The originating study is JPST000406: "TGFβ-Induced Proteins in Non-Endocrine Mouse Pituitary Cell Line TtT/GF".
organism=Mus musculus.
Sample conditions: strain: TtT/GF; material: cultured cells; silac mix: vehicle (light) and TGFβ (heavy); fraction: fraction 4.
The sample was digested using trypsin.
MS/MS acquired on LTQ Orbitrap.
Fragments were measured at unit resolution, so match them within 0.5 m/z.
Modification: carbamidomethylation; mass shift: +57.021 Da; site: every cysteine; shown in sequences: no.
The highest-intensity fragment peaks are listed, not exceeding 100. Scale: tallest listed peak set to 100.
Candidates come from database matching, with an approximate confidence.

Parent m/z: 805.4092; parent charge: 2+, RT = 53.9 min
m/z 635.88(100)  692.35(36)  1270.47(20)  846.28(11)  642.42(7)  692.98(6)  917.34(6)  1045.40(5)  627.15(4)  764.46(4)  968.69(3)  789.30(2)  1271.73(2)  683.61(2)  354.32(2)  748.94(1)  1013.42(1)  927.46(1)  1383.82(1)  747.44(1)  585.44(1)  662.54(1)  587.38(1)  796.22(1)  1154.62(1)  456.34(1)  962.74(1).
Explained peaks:
642.42 y5
789.30 y6
846.28 y7
917.34 y8
1045.40 y9
1270.47 y11
635.88 y11++
692.35 y12++
764.46 b7
968.69 b9
1154.62 b11
Peptide call: LLLPQQAGFGECDR[Label:13C(6)]
Estimated confidence: firm, 99%
Chemical formula: C63[13C]6H110N20O22S; Matched intensity: 87%; Cleavages seen: 8 of 13; Protein match: Endonuclease domain-containing 1 protein (Endod1, Q8C522); Position in protein: 23-36; Taxon: Mus musculus; Residues whose order the peaks leave open: P4-Q5, G10-E11, C12-R14